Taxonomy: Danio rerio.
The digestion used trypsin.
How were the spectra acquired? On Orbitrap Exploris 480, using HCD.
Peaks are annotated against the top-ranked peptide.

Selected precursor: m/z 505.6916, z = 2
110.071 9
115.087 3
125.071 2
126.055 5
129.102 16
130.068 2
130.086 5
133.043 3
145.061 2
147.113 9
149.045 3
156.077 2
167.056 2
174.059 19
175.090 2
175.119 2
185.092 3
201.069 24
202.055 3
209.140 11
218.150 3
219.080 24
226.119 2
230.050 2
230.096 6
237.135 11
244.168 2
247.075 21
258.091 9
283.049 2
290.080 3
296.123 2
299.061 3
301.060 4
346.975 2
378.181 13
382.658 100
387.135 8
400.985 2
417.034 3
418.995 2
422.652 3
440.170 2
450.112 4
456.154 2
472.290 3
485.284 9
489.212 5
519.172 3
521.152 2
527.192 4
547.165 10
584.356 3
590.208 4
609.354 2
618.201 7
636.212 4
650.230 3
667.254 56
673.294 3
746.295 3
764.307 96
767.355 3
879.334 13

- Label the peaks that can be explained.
  147.113: y1, 218.150: y2, 378.181: y3, 667.254: y5, 764.307: y6, 382.658: y6 2+, 879.334: y7, 440.170: y7 2+, 247.075: b2, 129.102: y1-H2O, 130.086: y1-NH3, 489.212: y4-H2O, 650.230: y5-NH3, 746.295: y6-H2O, 219.080: a2, 230.096: int(PC[Carbamidomethyl]-CO), 258.091: int(PC[Carbamidomethyl]), 290.080: int(C[Carbamidomethyl]E), 387.135: int(PC[Carbamidomethyl]E), 450.112: int(C[Carbamidomethyl]EC[Carbamidomethyl]), 521.152: int(C[Carbamidomethyl]EC[Carbamidomethyl]A), 547.165: int(PC[Carbamidomethyl]EC[Carbamidomethyl]), 618.201: int(PC[Carbamidomethyl]EC[Carbamidomethyl]A), 133.043: imm(C(cam))

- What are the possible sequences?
  MDPC[Carbamidomethyl]EC[Carbamidomethyl]AK
Probability correct: 0.99

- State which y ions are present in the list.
  y1, y2, y3, y5, y6 and y7.